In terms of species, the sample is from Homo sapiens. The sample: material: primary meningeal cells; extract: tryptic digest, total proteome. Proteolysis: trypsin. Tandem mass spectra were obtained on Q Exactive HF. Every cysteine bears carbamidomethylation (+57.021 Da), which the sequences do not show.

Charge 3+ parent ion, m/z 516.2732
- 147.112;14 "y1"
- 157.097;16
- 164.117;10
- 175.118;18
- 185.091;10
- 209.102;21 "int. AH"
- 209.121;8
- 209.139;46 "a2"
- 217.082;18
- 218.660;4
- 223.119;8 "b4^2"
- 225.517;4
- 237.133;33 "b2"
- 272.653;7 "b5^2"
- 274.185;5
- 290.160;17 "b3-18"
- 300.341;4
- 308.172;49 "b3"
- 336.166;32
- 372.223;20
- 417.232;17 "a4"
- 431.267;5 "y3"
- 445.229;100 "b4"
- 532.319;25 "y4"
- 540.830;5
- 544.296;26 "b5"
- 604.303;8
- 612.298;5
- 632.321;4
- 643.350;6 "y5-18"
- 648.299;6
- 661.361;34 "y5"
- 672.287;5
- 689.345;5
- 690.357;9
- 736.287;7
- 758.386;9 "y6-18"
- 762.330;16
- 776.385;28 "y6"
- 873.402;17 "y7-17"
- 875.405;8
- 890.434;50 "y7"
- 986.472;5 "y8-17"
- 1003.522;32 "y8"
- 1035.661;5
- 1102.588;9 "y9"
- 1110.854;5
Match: HVAHVLNDETQRK (high)
Precursor mass error: -2.2 ppm | Matched intensity: 70% | Backbone bonds with an ion: 10 of 12 | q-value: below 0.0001 | Protein match: Pre-mRNA-splicing factor 18 (PRPF18, Q99633) | Measured neutral mass: 1545.798 Da